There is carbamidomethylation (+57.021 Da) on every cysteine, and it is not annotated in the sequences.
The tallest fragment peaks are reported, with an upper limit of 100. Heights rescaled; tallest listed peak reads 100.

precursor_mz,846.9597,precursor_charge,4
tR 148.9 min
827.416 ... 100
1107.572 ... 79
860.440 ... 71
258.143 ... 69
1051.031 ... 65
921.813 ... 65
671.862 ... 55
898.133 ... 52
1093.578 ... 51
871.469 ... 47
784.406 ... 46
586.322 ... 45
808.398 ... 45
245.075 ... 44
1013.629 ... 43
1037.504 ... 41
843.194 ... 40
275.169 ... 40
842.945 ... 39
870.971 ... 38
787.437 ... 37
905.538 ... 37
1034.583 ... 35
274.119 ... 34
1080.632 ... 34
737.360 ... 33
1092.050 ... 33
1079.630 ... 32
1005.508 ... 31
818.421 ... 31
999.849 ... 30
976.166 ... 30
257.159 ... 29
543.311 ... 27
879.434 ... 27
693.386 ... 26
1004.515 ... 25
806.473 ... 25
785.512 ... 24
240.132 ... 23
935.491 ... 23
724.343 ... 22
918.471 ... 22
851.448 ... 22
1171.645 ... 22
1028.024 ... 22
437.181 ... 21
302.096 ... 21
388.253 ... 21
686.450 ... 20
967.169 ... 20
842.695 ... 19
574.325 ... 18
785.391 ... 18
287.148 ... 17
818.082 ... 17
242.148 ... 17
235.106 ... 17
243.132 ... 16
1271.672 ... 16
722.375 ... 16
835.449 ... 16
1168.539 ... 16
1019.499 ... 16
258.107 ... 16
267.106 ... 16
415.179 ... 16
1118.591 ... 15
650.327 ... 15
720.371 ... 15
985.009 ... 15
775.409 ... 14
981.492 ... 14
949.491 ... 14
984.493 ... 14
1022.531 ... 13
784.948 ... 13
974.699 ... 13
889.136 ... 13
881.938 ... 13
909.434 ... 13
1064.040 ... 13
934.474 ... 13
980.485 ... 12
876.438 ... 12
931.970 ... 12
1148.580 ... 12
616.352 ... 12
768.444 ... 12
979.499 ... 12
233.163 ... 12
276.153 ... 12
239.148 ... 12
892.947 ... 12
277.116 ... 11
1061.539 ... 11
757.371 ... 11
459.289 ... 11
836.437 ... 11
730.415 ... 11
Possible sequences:
1) FRAPELLFRPDLIGDESSGIHEVLAYAIQK (confidence 0.90)
Modifications: none; Molecular formula: C155H242N40O45; Calculated mass: 3383.7878 Da; Cleavages seen: 15 of 29; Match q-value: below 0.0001; Organism: Sparus aurata; Order taken from the database: F1-D11, G14-D15, Q29-K30
Peak identities: 827.416: b22+++, 1107.572: b20++, 860.440: b23+++, 258.143: y2-NH3, 1051.031: b19++, 921.813: b25+++, 671.862: b11++, 898.133: b24+++, 871.469: b15++ M+1, 784.406: b21+++, 586.322: y10++, 245.075: internal-DE, 843.194: p-NH3++++ M+2, 275.169: y2, 842.945: p-NH3++++ M+1, 870.971: b15++, 905.538: y8, 1034.583: y9, 999.849: b27+++, 976.166: b26+++, 257.159: y2-H2O, 693.386: y6, 806.473: y7, 935.491: b16++, 1171.645: y10, 302.096: internal-GDE, 388.253: y3, 842.695: p-NH3++++, 287.148: b2-NH3, 242.148: internal-IQ, 235.106: internal-AY, 243.132: internal-EL, 267.106: internal-HE, 415.179: internal-IGDE, 1022.531: b18++, 784.948: b13++, 459.289: y4

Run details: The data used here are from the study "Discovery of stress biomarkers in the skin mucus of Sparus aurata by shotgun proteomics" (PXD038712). The material is from Sparus aurata. Sample conditions: material: skin mucus; treatment: hypoxia. The proteins underwent trypsin digestion. Data were collected on Q Exactive.